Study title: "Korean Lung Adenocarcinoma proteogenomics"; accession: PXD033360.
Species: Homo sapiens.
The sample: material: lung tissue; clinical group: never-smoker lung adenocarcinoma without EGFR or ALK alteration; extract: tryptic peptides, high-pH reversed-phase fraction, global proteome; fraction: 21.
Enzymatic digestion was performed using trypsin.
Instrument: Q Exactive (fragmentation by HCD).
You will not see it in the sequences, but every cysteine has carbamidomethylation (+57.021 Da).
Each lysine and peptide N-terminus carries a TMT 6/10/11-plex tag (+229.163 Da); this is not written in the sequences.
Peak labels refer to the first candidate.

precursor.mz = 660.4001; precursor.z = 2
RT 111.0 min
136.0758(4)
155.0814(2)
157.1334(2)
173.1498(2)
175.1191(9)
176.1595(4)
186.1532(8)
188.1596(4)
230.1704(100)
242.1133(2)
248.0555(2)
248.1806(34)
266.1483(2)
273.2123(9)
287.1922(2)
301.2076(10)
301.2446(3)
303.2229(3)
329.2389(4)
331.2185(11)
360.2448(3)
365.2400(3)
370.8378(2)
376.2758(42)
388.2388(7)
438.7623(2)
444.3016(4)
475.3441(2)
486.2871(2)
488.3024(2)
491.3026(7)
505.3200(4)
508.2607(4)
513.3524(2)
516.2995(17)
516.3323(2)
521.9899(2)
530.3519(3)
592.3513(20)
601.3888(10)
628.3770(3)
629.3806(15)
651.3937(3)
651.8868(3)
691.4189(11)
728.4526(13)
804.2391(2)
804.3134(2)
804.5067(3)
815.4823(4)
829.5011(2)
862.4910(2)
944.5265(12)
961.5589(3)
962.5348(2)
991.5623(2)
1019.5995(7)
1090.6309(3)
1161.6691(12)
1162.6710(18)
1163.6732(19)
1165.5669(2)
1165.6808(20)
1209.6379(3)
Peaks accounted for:
| m/z | ion |
|---|---|
| 376.2758 | y1 |
| 505.3200 | y2 |
| 592.3513 | y3 |
| 691.4189 | y4 |
| 804.5067 | y5 |
| 1019.5995 | y7 |
| 301.2076 | b1 |
| 388.2388 | b2 |
| 516.2995 | b3 |
| 629.3806 | b4 |
| 728.4526 | b5 |
| 815.4823 | b6 |
| 944.5265 | b7 |
| 273.2123 | a1 |
| 360.2448 | a2 |
| 488.3024 | a3 |
| 601.3888 | a4 |
| 651.3937 | precursor-H2O²⁺ |
| 651.8868 | precursor-NH3²⁺ |
| 230.1704 | intact tag |
Peptide: ASQLVSEK (99%)
Mods: only the fixed ones
Formula: C52[13C]8H104N12[15N]2O18
Monoisotopic mass: 1318.7862 Da
Error: -0.4 ppm
Share of listed intensity explained: 56%
Bond coverage: 7 of 7
Protein: Endophilin-A2 (SH3GL1, Q99961)
Position in protein: 13-20
Protein's organism: Homo sapiens